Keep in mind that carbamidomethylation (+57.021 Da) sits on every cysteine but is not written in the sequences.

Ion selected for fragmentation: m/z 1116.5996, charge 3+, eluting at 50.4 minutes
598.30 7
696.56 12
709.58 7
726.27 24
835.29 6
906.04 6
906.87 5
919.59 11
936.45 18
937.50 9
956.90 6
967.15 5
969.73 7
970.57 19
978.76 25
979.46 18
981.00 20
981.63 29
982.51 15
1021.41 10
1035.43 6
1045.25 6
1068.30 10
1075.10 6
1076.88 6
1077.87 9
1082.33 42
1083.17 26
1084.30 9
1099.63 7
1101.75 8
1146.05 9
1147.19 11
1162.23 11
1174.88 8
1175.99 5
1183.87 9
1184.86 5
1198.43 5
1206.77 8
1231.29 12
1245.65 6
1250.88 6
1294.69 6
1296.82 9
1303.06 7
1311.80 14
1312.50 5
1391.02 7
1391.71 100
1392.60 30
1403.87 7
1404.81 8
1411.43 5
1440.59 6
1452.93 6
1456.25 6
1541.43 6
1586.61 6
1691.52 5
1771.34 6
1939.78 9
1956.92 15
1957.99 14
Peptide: QRVWGVPLPIFYAENGEPVITPETIDHAAK (90%)
PTMs: none
Calculated mass: 3346.7350 Da
Explained intensity: 54%
Cleavages seen: 8 of 29
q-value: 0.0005
Source protein: Isoleucine--tRNA ligase (ileS, A0A2T5IR36)
Position in protein: 454-483
Assignments:
- 598.30: y(11)^2+
- 696.56: y(13)^2+
- 726.27: b(6)
- 936.45: b(8)
- 937.50: b(8) isotope
- 978.76: b(17)^2+
- 981.63: y(9)
- 982.51: y(9) isotope
- 1076.88: b(19)^2+
- 1082.33: y(10)
- 1083.17: y(10) isotope
- 1101.75: y(20)^2+
- 1183.87: b(21)^2+
- 1206.77: y(22)^2+
- 1294.69: y(12)
- 1311.80: y(24)^2+
- 1391.71: y(13)
- 1392.60: y(13) isotope
- 1956.92: b(17)
- 1957.99: b(17) isotope

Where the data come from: Biological source: Trichococcus patagoniensis. Sample details: strain: DSM 18806T; material: cells; treatment: growth at 30 °C; extract: French press lysate, in-gel tryptic digest; fraction: gel slice a. Digestion enzyme: trypsin. Setup: LTQ Orbitrap, CID. Fragment m/z values are accurate only to about 0.5.